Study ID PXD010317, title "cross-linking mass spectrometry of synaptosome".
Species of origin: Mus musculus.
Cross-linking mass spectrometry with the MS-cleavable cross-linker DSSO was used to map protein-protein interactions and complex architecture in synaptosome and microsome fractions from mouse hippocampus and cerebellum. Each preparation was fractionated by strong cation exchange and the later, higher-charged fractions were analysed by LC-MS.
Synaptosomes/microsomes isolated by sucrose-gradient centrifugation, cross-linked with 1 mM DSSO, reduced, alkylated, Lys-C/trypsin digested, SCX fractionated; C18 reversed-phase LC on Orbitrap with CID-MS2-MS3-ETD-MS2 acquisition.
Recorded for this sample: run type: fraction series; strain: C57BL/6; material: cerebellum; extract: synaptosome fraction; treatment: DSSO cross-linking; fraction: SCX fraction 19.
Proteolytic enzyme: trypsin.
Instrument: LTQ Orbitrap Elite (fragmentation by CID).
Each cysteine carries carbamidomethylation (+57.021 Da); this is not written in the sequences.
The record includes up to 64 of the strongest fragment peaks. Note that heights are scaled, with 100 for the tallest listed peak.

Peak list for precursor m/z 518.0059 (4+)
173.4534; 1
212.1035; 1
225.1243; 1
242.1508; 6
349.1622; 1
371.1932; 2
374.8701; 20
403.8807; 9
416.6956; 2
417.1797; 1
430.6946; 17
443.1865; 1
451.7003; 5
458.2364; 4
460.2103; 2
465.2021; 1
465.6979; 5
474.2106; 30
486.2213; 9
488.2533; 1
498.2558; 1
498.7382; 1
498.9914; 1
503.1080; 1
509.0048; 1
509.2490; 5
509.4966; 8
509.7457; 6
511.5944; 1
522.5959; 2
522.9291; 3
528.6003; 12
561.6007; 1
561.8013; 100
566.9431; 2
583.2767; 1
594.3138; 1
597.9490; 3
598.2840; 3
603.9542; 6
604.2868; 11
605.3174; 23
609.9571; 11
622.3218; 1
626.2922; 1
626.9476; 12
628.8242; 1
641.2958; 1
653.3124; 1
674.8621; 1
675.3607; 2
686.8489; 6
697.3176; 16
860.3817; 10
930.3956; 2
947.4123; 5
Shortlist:
#1 LQEDPNYSPQRFPNAHR, confident
Modified residues: none
Elemental formula: C90H133N29O28
Theoretical neutral mass: 2067.9875 Da
Mass error: +3.4 ppm
Backbone bonds with an ion: 8 of 16
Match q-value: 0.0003
From protein: Large proline-rich protein BAG6 (Bag6, Q9Z1R2)
Position in protein: 1132-1148
Species: Mus musculus
Measured neutral mass: 2067.994 Da
Residues the ladder does not order: L1-Q2, P9-F12, P13-R17
Identified fragments: 594.31 is y5 | 561.80 is y9(2+) | 374.87 is y9(3+) | 605.32 is y10(2+) | 403.88 is y10(3+) | 686.85 is y11(2+) | 458.24 is y11(3+) | 528.60 is y13(3+) | 566.94 is y14(3+) | 609.96 is y15(3+) | 242.15 is b2 | 371.19 is b3 | 486.22 is b4 | 583.28 is b5 | 697.32 is b6 | 860.38 is b7 | 947.41 is b8 | 225.12 is b2-17 | 930.40 is b8-17 | 212.10 is internal PN